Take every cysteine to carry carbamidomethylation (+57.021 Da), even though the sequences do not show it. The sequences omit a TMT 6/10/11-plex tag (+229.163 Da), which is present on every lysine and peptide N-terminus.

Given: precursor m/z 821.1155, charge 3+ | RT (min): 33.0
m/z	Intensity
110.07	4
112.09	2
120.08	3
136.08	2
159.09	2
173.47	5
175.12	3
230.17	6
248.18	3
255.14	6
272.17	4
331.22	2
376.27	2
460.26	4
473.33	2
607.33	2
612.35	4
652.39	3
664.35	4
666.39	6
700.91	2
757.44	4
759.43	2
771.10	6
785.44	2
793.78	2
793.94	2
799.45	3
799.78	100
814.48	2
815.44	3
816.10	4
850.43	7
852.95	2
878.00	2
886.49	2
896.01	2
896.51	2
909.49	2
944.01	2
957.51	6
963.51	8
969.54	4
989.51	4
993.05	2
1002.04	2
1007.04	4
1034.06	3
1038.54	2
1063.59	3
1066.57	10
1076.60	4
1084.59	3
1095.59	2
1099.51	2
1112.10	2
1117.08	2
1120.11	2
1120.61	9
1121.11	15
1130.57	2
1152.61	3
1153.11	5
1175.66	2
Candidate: TEFGWLLVRPM[+15.9949]EICVIPR 99%
Mods: oxidation on M11 | Calculated monoisotopic mass: 2460.3224 Da | Cleavages seen: 15 of 17
Fragment matches:
ion	m/z
y1	175.12
y2	272.17
y6	757.44
y7	886.49
y9	1130.57
b1	331.22
b2	460.26
b3	607.33
b4	664.35
b5	850.43
b6	963.51
b7	1076.60
b8	1175.66
b9^2	666.39
b12^2	852.95
b13^2	909.49
b14^2	989.51
b16^2	1095.59
y2-17	255.14
y9-64	1066.57
parent-64^3	799.78
parent-17^3	815.44
R-17 immonium	112.09
F immonium	120.08
W immonium	159.09
cleaved tag	230.17

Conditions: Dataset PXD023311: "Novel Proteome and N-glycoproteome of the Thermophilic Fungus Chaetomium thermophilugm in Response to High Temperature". organism=Thermochaetoides thermophila. Conditions of this sample: strain: CGMCC 3.17990; material: mycelium; medium: CCM medium; time: 3 days growth; temperature: 30, 50 and 55 °C mixed in one TMT set; fraction: 15. Protease used: trypsin. These are HCD spectra acquired on Q Exactive Plus.